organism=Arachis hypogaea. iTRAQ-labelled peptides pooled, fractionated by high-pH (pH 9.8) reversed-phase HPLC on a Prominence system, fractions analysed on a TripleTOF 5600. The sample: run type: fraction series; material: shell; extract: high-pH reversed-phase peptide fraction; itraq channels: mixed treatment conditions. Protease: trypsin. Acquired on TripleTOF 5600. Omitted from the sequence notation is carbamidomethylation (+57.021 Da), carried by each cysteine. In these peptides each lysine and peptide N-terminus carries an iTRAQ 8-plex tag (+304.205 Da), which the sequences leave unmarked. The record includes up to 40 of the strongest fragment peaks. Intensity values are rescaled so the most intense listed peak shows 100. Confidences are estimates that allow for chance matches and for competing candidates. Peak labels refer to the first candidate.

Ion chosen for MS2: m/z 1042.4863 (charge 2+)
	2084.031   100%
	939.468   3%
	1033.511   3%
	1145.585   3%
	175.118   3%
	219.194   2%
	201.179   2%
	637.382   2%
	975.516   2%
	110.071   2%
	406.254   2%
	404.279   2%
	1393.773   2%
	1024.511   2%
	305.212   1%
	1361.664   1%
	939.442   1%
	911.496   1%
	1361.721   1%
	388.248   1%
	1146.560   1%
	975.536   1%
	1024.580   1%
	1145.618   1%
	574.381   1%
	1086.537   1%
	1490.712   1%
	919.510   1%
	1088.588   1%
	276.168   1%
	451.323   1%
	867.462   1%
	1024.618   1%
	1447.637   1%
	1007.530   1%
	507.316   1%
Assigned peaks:
  175.118 y1 +R
  276.168 y2 +T
  637.382 y5 +YVV
  867.462 y7 +TE
  1145.585 y9 +FM
  1361.664 y11 +TD
  1490.712 y12 +E
  406.254 b1 +T
  507.316 b2 +T
  939.468 b6
  1086.537 b7 +F
  1447.637 b10 +MTE
  1033.511 precursor-H2O^2+
  2084.031 precursor
Candidates, best first:
* TTSETDFMTEYVVTR | high, 90%
Modified residues: only the fixed ones
Formula: C83[13C]7H142N21[15N]O32S
Calculated monoisotopic mass: 2083.0086 Da
Mass error: -24.3 ppm
Share of listed intensity explained: 79%
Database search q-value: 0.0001
Precursor neutral mass: 2082.958 Da
Order not fixed by the main ion series: T5-D6, T9-E10, Y11-V13